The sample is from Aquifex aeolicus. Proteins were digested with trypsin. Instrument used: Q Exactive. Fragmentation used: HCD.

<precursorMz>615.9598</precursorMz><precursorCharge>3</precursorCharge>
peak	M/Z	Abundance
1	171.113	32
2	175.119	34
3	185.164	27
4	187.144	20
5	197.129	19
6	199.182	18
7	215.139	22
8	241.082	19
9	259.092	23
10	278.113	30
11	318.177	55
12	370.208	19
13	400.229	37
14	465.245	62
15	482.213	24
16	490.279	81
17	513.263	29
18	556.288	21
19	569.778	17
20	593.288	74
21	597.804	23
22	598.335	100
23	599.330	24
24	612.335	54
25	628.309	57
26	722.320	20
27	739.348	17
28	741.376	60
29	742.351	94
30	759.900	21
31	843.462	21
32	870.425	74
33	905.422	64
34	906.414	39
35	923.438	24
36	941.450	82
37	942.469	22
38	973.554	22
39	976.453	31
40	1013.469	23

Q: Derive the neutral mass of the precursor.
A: The calculation (m/z − 1.00728) × 3 returns 1844.858 Da.

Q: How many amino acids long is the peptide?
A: Residue count: 16.

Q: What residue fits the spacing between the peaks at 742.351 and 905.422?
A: They sit 163.071 apart, and that matches tyrosine (Y) (residue mass 163.063).

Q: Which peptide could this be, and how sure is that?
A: KPAESVEEAYNYFGNK (0.99)

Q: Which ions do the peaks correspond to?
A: 241.082 [int. EE-H2O]; 259.092 [int. EE]; 278.113 [int. YN]; 318.177 [y3]; 465.245 [y4]; 513.263 [b5]; 612.335 [b6]; 628.309 [y5]; 741.376 [b7]; 742.351 [y6]; 870.425 [b8]; 905.422 [y7]; 923.438 [b9-H2O]; 941.450 [b9]; 976.453 [y8]

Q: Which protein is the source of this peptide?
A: L-threonylcarbamoyladenylate synthase (aq_651, O66889), residues 138 to 153.

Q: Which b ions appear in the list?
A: b5, b6, b7, b8 and b9.